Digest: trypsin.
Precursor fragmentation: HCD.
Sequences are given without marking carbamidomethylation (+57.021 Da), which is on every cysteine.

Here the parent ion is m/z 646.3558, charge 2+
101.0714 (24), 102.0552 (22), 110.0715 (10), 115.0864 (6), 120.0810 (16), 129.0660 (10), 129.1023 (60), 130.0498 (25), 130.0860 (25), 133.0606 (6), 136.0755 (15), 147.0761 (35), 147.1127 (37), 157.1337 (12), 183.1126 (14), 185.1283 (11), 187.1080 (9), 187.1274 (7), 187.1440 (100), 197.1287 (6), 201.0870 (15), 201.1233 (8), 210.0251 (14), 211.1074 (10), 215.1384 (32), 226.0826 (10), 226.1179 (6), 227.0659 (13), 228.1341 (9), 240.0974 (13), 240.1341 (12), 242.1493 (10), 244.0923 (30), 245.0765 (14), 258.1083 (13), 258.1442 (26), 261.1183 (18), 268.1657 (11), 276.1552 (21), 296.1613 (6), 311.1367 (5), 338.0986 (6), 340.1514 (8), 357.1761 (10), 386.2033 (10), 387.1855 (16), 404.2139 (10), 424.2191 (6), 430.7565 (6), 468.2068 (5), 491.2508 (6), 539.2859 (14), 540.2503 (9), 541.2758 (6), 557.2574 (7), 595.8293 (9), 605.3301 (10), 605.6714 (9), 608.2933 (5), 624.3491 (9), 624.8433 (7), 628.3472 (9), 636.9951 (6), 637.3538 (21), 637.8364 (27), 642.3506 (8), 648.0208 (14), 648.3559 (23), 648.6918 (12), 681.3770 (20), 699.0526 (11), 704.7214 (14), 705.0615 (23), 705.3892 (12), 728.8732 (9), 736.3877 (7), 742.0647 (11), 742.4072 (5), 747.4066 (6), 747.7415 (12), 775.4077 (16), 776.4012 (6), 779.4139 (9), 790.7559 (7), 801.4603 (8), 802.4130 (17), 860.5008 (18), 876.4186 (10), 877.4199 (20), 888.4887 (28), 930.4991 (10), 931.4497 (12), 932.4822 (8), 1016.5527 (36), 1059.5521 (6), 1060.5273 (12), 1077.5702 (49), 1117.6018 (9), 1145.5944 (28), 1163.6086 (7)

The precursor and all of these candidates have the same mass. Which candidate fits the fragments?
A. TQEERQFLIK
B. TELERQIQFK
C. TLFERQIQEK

Chosen: C (TLFERQIQEK).

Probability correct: 99%
Peak identities: a2 187.14; y1-H2O 129.10; y8 1077.57; y1 147.11; b8 1016.55; b2 215.14; b7 888.49; b9 1145.59; prec-NH3++ 637.84; y2-H2O 258.14; y1-NH3 130.09; Q immonium 101.07; E immonium 102.06; prec-H2O++ 637.35; y2 276.16; a7 860.50; y3-NH3 387.19; b6 775.41; F immonium 120.08; y8++ 539.29; y3 404.21; y7 930.50; y3-H2O 386.20; y9++ 595.83; a9 1117.60; y6 801.46; y8-H2O 1059.55; b2-H2O 197.13; b4 491.25